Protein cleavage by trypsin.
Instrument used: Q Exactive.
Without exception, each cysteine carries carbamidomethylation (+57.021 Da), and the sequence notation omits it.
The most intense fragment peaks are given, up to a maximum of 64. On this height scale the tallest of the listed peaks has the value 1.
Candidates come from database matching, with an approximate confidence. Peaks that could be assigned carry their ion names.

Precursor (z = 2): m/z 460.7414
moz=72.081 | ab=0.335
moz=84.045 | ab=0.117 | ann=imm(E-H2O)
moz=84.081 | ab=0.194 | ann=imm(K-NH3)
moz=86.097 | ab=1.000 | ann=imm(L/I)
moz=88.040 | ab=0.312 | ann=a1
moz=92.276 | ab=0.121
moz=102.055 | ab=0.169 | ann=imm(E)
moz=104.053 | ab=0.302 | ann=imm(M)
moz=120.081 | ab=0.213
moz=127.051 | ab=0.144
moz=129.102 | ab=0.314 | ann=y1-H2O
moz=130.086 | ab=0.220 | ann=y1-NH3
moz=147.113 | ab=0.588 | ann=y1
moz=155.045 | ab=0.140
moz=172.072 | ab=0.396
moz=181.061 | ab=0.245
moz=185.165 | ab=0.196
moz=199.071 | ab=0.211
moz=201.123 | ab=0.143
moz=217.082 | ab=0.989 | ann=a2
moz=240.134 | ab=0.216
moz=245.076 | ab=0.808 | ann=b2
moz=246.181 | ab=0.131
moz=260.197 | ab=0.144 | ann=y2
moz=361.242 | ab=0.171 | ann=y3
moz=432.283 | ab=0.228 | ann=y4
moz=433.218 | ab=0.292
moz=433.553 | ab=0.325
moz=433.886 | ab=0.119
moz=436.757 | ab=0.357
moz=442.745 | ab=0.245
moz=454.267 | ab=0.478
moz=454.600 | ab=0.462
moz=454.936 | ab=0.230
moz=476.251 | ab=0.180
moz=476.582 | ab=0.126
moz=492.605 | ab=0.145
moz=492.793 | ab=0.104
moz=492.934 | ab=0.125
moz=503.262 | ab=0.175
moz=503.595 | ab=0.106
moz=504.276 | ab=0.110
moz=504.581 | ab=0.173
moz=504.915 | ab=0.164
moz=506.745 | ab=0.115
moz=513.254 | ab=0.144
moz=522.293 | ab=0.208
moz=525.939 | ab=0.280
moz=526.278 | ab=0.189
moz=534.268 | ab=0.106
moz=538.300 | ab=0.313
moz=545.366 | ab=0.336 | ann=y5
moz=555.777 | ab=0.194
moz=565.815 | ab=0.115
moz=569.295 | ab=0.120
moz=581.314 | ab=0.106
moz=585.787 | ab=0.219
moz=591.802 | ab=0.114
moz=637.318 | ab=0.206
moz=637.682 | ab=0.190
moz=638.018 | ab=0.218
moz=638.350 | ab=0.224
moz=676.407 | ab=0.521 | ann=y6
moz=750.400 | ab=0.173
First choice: DEMLATLK
Estimated confidence: almost certain, 99%
Molecular formula: C39H69N9O14S
Precursor mass error: -0.2 ppm
Share of listed intensity explained: 40%
Bonds covered: 6 of 7
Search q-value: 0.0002
Order not shown by the fragments: D1-E2